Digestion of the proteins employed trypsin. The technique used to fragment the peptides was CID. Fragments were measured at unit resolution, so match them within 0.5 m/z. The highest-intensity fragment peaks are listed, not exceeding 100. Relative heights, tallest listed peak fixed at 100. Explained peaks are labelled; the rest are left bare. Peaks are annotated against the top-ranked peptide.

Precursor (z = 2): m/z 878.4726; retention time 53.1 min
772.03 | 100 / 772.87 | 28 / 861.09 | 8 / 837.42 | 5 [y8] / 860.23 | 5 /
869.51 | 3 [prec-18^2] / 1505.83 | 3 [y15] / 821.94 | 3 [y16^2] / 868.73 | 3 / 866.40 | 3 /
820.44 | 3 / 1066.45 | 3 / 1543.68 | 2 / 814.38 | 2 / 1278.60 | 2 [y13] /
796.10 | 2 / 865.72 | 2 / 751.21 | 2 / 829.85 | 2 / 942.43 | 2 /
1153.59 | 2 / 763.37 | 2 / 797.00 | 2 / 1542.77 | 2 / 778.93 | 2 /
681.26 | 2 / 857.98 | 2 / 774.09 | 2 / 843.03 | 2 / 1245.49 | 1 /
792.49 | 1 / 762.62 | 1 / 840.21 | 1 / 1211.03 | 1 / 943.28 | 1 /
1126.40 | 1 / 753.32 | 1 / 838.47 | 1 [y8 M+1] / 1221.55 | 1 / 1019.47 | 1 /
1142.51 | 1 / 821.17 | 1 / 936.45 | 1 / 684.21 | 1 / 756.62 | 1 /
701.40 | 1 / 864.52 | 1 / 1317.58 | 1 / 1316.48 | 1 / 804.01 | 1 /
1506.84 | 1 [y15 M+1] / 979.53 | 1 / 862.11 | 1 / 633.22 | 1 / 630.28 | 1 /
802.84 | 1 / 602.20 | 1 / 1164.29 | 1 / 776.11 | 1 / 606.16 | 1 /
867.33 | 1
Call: IHNIGATLVGVDTFGNK (90%)
Calculated monoisotopic mass: 1754.9315 Da | Mass error: -0.5 ppm | Intensity explained: 8% | Cleavages seen: 4 of 16 | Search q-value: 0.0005 | Stretches of unproven order: N3-I4, G5-V9, G10-K17